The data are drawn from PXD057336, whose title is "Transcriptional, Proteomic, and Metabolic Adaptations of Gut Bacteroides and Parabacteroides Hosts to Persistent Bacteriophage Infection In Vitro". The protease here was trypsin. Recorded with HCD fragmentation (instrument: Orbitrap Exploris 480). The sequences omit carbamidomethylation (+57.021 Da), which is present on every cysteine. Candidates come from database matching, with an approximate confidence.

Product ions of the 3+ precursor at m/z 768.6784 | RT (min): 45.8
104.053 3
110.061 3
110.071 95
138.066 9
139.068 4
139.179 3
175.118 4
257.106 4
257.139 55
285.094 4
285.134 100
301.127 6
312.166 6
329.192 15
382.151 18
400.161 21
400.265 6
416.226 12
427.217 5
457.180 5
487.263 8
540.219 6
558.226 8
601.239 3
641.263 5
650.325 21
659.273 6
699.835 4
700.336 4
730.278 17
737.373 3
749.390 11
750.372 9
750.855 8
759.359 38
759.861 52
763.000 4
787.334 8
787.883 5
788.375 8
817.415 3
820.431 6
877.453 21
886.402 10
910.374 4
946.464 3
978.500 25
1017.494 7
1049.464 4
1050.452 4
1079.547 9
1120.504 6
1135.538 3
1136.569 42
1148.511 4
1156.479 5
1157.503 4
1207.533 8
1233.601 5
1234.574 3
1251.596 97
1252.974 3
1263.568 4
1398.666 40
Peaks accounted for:
| m/z | ion |
|---|---|
| 104.053 | imm. M |
| 110.071 | imm. H |
| 301.127 | b2 |
| 601.239 | b5 |
| 730.278 | b6 |
| 763.000 | p-NH3+++ |
| 787.883 | y14++ |
| 817.415 | y7 |
| 910.374 | b8-H2O |
| 946.464 | y8 |
| 1017.494 | y9 |
| 1156.479 | b10 |
| 1263.568 | y11 |
ID: HYDNAEPTIDMAEQNANKDK
Estimated confidence: fairly high
Next best: none
Modified residues: none; Calculated monoisotopic mass: 2303.0124 Da; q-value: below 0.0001; Observed mass: 2303.013 Da; Order taken from the database: H1-Y2, D3-A5, P7-I9, Q14-K20
Probably mixed in: HFDGTTGAVYASPGR [z=2] - y1 175.118, b2 285.134, y3 329.192, b3 400.161, y4 416.226, b4 457.180, y5 487.263, b5 558.226, y6 650.325, b6 659.273, y7 749.390, b8 787.334, y8 820.431, y9 877.453, b9 886.402, y10 978.500, b10 1049.464, y11 1079.547, b11 1120.504, y12 1136.569, b12 1207.533, y13 1251.596, y14 1398.666